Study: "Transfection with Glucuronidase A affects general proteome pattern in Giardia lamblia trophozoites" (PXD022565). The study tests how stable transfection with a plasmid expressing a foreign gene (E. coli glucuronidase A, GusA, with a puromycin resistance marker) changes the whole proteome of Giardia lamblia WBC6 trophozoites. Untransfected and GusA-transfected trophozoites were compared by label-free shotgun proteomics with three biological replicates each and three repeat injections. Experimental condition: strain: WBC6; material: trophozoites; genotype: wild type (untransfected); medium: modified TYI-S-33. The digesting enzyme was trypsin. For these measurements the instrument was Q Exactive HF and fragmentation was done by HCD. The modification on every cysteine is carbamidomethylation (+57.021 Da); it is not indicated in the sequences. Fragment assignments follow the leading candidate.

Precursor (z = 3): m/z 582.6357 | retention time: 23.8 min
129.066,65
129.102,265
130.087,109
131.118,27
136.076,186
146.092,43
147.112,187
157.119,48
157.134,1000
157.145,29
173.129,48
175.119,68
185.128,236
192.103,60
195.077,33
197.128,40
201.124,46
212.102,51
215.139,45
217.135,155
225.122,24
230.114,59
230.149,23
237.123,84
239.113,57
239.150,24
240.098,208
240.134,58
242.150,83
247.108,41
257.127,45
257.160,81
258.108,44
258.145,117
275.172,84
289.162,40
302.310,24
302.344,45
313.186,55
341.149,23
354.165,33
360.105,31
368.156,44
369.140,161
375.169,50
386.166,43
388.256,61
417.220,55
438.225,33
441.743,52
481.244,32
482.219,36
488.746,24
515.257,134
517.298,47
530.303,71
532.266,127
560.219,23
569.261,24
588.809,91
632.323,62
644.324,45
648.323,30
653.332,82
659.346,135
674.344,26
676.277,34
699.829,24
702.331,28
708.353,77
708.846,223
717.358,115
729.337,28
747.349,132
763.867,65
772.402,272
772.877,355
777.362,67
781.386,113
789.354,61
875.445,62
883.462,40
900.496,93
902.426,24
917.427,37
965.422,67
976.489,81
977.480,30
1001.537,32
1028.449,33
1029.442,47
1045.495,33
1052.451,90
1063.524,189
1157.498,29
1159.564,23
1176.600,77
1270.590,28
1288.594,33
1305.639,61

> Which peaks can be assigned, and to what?
157.134: a2; 772.877: y13-NH3²⁺; 129.102: y1-H2O; 185.128: b2; 708.846: y12-NH3²⁺; 240.098: int. QE-H2O; 1063.524: y9; 147.112: y1; 747.349: y6; 532.266: y9²⁺; 258.145: y2-NH3; 717.358: y12²⁺; 781.386: y13²⁺; 130.087: y1-NH3; 588.809: y10²⁺; 275.172: y2; 242.150: int. LQ; 653.332: y11²⁺; 976.489: y8; 257.160: y2-H2O; 708.353: y12-H2O²⁺; 1176.600: y10; 632.323: y5; 875.445: y7; 1305.639: y11; 388.256: y3; 230.114: int. QE-CO; 313.186: b3; 517.298: y4; 644.324: y11-H2O²⁺; 258.108: int. QE; 368.156: int. QQE-H2O; 386.166: int. QQE; 438.225: y7²⁺; 360.105: int. DDE; 729.337: y6-H2O; 488.746: y8²⁺; 230.149: int. TK

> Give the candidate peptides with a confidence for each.
ALQQEISTKDDEIQK
Confidence: very strong
Close rivals: none in contention
Likely interfering peptide: ISGMEGELSDK (2+, m/z 583.27): 201.124: b2; 648.323: y6; 777.362: y7; 965.422: y9; 1052.451: y10